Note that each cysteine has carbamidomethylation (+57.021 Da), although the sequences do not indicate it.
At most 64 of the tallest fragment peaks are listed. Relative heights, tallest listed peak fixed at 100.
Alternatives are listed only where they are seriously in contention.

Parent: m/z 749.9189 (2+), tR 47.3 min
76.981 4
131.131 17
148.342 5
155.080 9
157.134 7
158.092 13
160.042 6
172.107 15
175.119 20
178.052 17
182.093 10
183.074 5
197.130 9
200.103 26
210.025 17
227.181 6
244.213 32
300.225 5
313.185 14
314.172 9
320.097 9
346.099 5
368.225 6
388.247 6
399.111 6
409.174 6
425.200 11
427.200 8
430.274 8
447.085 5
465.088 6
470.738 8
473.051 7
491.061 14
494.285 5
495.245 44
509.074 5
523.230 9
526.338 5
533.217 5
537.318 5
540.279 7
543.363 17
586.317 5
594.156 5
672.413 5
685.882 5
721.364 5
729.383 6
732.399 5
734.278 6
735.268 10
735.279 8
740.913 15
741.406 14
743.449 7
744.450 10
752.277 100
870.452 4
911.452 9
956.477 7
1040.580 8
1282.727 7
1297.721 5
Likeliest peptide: QALEASRAELLAAR
Confidence: 0.99
Also possible: none
Modified residues: none | Molecular formula: C63H111N21O21 | Calculated mass: 1497.8263 Da | Error: -2.1 ppm | Share of listed intensity explained: 32% | Source protein: Uncharacterized protein (CHLRE_06g259100v5, A0A2K3DMK6) | Protein positions: 611-624 | Organism: Chlamydomonas reinhardtii | Measured neutral mass: 1497.823 Da | Residues the ladder does not order: E4-R7, L11-A13
Annotation:
175.119	y1
430.274	y4
543.363	y5
672.413	y6
743.449	y7
685.882	y13 2+
200.103	b2
313.185	b3
956.477	b9
158.092	y1-NH3
526.338	y5-NH3
1040.580	y10-NH3
1282.727	y12-NH3
182.093	b2-H2O
183.074	b2-NH3
425.200	b4-NH3
172.107	a2
740.913	prec-H2O 2+
741.406	prec-NH3 2+
314.172	int. ALE

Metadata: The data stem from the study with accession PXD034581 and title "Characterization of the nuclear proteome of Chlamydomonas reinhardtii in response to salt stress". organism=Chlamydomonas reinhardtii. Sample details: strain: CC-503 cw92 mt+; material: cells; extract: nuclear proteins; medium: TAP medium; time: 24 h. Digestion of the proteins employed trypsin. Instrument: maXis.